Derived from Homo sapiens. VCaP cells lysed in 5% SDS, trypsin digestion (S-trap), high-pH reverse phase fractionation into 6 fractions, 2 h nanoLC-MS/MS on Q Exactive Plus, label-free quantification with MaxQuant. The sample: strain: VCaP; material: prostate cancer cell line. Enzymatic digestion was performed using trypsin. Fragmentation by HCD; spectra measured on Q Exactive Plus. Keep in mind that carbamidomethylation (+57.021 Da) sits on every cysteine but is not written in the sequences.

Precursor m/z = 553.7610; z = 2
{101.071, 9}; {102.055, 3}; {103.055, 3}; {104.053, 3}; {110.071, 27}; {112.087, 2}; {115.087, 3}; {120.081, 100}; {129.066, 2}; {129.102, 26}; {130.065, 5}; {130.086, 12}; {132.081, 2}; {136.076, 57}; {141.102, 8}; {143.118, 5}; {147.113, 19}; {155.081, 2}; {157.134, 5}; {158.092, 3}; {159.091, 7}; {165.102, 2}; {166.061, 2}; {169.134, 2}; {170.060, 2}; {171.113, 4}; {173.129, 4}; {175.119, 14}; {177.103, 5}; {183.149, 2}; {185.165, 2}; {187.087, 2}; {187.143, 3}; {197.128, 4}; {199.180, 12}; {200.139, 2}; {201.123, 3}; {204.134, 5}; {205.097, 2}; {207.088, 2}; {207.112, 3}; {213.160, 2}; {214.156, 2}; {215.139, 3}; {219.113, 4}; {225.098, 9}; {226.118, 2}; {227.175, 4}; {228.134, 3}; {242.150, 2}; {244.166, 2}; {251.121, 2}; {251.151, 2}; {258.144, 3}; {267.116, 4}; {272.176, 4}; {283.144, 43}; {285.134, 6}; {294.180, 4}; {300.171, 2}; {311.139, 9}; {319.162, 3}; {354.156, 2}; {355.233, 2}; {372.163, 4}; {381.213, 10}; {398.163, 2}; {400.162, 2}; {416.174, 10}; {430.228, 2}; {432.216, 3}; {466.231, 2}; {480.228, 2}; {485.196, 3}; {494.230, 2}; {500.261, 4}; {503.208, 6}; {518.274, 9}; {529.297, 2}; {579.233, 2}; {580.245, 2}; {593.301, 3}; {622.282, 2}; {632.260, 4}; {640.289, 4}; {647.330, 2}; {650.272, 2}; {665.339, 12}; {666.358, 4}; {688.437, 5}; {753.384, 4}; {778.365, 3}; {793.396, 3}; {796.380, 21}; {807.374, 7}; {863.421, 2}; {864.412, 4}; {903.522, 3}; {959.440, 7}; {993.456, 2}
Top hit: FYMFHSFK
Confidence: near certain
Other candidates: none
Theoretical neutral mass: 1105.5055 Da
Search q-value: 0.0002
Source protein: Cyclin-K (CCNK, O75909)
Location: 81-88
Neutral mass: 1105.507 Da
Stretches of unproven order: none
Fragment assignments: {"immonium M": 104.053, "immonium H": 110.071, "immonium F": 120.081, "y1-H2O": 129.102, "y1-NH3": 130.086, "immonium Y": 136.076, "y1": 147.113, "internal HS-H2O": 207.088, "internal HS": 225.098, "a2": 283.144, "internal FH": 285.134, "y2": 294.180, "b2": 311.139, "y3": 381.213, "b6-H2O^2+": 398.163, "internal MFH": 416.174, "y7^2+": 480.228, "y4-H2O": 500.261, "internal MFHS": 503.208, "y4": 518.274, "y5-H2O": 647.330, "y5": 665.339, "y6-H2O": 778.365, "y6": 796.380, "y7": 959.440}